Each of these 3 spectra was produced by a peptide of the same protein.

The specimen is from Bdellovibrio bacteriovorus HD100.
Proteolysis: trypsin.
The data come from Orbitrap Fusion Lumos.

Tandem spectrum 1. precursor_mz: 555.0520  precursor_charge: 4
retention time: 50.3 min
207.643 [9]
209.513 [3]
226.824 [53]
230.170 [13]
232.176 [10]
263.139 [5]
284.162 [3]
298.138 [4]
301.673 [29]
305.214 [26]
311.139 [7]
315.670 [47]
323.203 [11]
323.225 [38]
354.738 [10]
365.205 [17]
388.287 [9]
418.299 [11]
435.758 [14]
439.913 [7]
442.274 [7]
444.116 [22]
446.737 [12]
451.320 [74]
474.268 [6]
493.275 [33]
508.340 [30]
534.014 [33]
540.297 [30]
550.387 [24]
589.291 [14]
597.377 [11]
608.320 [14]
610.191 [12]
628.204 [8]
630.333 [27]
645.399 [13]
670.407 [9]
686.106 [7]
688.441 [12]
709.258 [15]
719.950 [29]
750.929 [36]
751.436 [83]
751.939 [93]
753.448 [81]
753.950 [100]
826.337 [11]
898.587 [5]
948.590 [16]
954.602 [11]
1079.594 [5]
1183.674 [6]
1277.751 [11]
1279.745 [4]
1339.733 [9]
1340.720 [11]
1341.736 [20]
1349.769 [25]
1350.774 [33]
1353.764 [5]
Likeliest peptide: [TMTpro]-MGHVYFVPAEHHGK[TMTpro]
Confidence in the match: 0.99
Assigned peaks:
207.643 [9] [unassigned]
209.513 [3] [unassigned]
226.824 [53] [unassigned]
230.170 [13] [unassigned]
232.176 [10] [unassigned]
263.139 [5] [unassigned]
284.162 [3] [unassigned]
298.138 [4] [int. PAE]
301.673 [29] [unassigned]
305.214 [26] [intact tag]
311.139 [7] [unassigned]
315.670 [47] [b3^2]
323.203 [11] [y3^2]
323.225 [38] [unassigned]
354.738 [10] [unassigned]
365.205 [17] [b4^2]
388.287 [9] [unassigned]
418.299 [11] [unassigned]
435.758 [14] [unassigned]
439.913 [7] [unassigned]
442.274 [7] [unassigned]
444.116 [22] [unassigned]
446.737 [12] [b5^2]
451.320 [74] [y1]
474.268 [6] [unassigned]
493.275 [33] [b2]
508.340 [30] [y2]
534.014 [33] [unassigned]
540.297 [30] [y7^2]
550.387 [24] [unassigned]
589.291 [14] [unassigned]
597.377 [11] [unassigned]
608.320 [14] [unassigned]
610.191 [12] [unassigned]
628.204 [8] [unassigned]
630.333 [27] [b3]
645.399 [13] [y3]
670.407 [9] [unassigned]
686.106 [7] [unassigned]
688.441 [12] [unassigned]
709.258 [15] [unassigned]
719.950 [29] [unassigned]
750.929 [36] [unassigned]
751.436 [83] [unassigned]
751.939 [93] [unassigned]
753.448 [81] [unassigned]
753.950 [100] [unassigned]
826.337 [11] [unassigned]
898.587 [5] [unassigned]
948.590 [16] [unassigned]
954.602 [11] [unassigned]
1079.594 [5] [y7]
1183.674 [6] [unassigned]
1277.751 [11] [unassigned]
1279.745 [4] [unassigned]
1339.733 [9] [unassigned]
1340.720 [11] [unassigned]
1341.736 [20] [unassigned]
1349.769 [25] [unassigned]
1350.774 [33] [unassigned]
1353.764 [5] [unassigned]

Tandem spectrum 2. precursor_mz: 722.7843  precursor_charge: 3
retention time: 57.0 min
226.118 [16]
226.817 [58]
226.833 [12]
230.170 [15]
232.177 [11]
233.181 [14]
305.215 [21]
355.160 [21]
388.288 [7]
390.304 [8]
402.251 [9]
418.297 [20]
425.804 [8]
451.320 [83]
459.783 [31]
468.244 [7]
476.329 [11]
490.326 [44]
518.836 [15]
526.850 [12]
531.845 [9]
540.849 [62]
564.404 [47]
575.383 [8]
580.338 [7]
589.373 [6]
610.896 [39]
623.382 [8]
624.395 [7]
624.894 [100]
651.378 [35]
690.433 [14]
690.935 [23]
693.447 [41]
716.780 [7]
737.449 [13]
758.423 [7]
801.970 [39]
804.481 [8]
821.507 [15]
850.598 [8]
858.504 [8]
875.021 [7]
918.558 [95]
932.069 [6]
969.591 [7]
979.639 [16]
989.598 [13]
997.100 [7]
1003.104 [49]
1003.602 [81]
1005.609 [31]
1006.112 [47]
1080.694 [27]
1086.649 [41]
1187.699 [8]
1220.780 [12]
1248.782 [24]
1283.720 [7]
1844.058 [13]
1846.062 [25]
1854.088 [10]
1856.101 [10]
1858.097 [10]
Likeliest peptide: [TMTpro]-LK[TMTpro]ETPAPQEIK[TMTpro]
Confidence in the match: 0.99
Assigned peaks:
226.118 [16] [int. PQ]
226.817 [58] [unassigned]
226.833 [12] [unassigned]
230.170 [15] [unassigned]
232.177 [11] [unassigned]
233.181 [14] [unassigned]
305.215 [21] [intact tag]
355.160 [21] [int. PQE]
388.288 [7] [unassigned]
390.304 [8] [a1]
402.251 [9] [y4-H2O^2]
418.297 [20] [b1]
425.804 [8] [b2^2]
451.320 [83] [y1]
459.783 [31] [y5^2]
468.244 [7] [int. PQEI]
476.329 [11] [unassigned]
490.326 [44] [b3^2]
518.836 [15] [unassigned]
526.850 [12] [unassigned]
531.845 [9] [b4-H2O^2]
540.849 [62] [b4^2]
564.404 [47] [y2]
575.383 [8] [unassigned]
580.338 [7] [unassigned]
589.373 [6] [b5^2]
610.896 [39] [unassigned]
623.382 [8] [unassigned]
624.395 [7] [unassigned]
624.894 [100] [b6^2]
651.378 [35] [unassigned]
690.433 [14] [unassigned]
690.935 [23] [unassigned]
693.447 [41] [y3]
716.780 [7] [precursor-H2O^3]
737.449 [13] [b8^2]
758.423 [7] [unassigned]
801.970 [39] [b9^2]
804.481 [8] [y4-NH3]
821.507 [15] [y4]
850.598 [8] [b2]
858.504 [8] [b10^2]
875.021 [7] [y10^2]
918.558 [95] [y5]
932.069 [6] [unassigned]
969.591 [7] [unassigned]
979.639 [16] [b3]
989.598 [13] [y6]
997.100 [7] [unassigned]
1003.104 [49] [unassigned]
1003.602 [81] [unassigned]
1005.609 [31] [unassigned]
1006.112 [47] [unassigned]
1080.694 [27] [b4]
1086.649 [41] [y7]
1187.699 [8] [y8]
1220.780 [12] [a6]
1248.782 [24] [b6]
1283.720 [7] [unassigned]
1844.058 [13] [unassigned]
1846.062 [25] [unassigned]
1854.088 [10] [unassigned]
1856.101 [10] [unassigned]
1858.097 [10] [unassigned]

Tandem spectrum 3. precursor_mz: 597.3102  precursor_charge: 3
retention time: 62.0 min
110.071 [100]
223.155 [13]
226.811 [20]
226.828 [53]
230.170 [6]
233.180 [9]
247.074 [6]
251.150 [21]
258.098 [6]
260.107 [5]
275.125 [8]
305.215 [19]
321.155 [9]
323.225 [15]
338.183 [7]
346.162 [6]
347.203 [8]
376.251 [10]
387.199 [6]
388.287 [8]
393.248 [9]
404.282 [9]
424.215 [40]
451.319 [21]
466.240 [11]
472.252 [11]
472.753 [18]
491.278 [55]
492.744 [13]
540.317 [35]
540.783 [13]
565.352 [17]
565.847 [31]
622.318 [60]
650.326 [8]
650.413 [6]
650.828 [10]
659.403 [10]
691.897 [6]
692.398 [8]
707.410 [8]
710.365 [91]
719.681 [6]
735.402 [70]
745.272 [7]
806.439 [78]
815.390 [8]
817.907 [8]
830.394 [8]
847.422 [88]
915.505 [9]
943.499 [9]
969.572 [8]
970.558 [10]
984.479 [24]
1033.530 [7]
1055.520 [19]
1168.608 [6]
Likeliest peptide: [TMTpro]-ADMLAHHLMQYR
Confidence in the match: 0.99
Assigned peaks:
110.071 [100] [immonium H]
223.155 [13] [int. HL-CO]
226.811 [20] [unassigned]
226.828 [53] [unassigned]
230.170 [6] [unassigned]
233.180 [9] [unassigned]
247.074 [6] [int. DM]
251.150 [21] [int. HL]
258.098 [6] [unassigned]
260.107 [5] [int. MQ]
275.125 [8] [int. HH]
305.215 [19] [intact tag]
321.155 [9] [y2-NH3]
323.225 [15] [unassigned]
338.183 [7] [y2]
346.162 [6] [int. AHH]
347.203 [8] [unassigned]
376.251 [10] [b1]
387.199 [6] [unassigned]
388.287 [8] [unassigned]
393.248 [9] [unassigned]
404.282 [9] [unassigned]
424.215 [40] [y6^2]
451.319 [21] [unassigned]
466.240 [11] [y3]
472.252 [11] [b6^2]
472.753 [18] [unassigned]
491.278 [55] [b2]
492.744 [13] [y7^2]
540.317 [35] [unassigned]
540.783 [13] [b7^2]
565.352 [17] [unassigned]
565.847 [31] [unassigned]
622.318 [60] [b3]
650.326 [8] [y10^2]
650.413 [6] [unassigned]
650.828 [10] [y10^2 iso1]
659.403 [10] [unassigned]
691.897 [6] [unassigned]
692.398 [8] [unassigned]
707.410 [8] [a4]
710.365 [91] [y5]
719.681 [6] [unassigned]
735.402 [70] [b4]
745.272 [7] [unassigned]
806.439 [78] [b5]
815.390 [8] [unassigned]
817.907 [8] [unassigned]
830.394 [8] [y6-NH3]
847.422 [88] [y6]
915.505 [9] [a6]
943.499 [9] [b6]
969.572 [8] [unassigned]
970.558 [10] [unassigned]
984.479 [24] [y7]
1033.530 [7] [unassigned]
1055.520 [19] [y8]
1168.608 [6] [y9]

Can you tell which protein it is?
Probable chemoreceptor glutamine deamidase CheD (cheB, Q6MQ99).

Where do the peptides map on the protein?
LKETPAPQEIK (305-315), MGHVYFVPAEHHGK (396-409), ADMLAHHLMQYR (504-515).

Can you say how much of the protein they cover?
The sequence coverage is 37 of 520 residues, equal to 7%.